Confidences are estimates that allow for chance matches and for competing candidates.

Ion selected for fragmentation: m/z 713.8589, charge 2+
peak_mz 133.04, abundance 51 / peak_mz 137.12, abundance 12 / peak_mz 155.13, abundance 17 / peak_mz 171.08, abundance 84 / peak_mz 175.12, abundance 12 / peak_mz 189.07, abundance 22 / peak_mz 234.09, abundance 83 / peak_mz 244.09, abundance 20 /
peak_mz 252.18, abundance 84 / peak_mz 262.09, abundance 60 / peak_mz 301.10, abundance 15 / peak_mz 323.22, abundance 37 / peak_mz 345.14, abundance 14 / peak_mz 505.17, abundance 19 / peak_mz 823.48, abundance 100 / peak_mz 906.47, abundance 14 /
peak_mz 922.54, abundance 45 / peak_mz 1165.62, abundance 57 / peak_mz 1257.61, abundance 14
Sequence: C[Carbamidomethyl]TGGEVGATSALAPK[Label:13C(6)15N(2)]
Conf.: 90%
Alternatives: -
Elemental formula: C52[13C]6H99N15[15N]2O22S
Calculated monoisotopic mass: 1425.7013 Da
Mass error: +1.3 ppm
Matched intensity: 81%
Bonds covered: 6 of 14
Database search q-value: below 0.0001
From protein: Large ribosomal subunit protein uL11 (RPL12, P30050)
Position in protein: 17-31
Stretches of unproven order: C1-T2, G3-E5, G7-L12
Ions assigned:
m/z 133.04: a1
m/z 137.12: y1-H2O
m/z 155.13: y1
m/z 234.09: a2
m/z 244.09: GGE internal
m/z 252.18: y2
m/z 262.09: b2
m/z 301.10: b3-H2O
m/z 323.22: y3
m/z 345.14: TGGE internal
m/z 505.17: b5
m/z 823.48: y9
m/z 922.54: y10
m/z 1165.62: y13

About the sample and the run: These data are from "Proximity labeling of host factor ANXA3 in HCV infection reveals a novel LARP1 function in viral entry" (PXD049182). The study looks for host proteins near annexin A3 (ANXA3) in hepatitis C virus-infected hepatoma cells, using BioID2 proximity labeling with SILAC quantification. ANXA3-BioID2 or BioID2-only cells, HCV-infected or uninfected, were biotin-labeled. The sample: organism: Homo sapiens; hepatitis C virus; strain: Huh7.5; material: cell lysate streptavidin pull-down; extract: biotinylated proteins, streptavidin enrichment, in-gel trypsin digest. The sample was digested using trypsin. Setup: Q Exactive, HCD.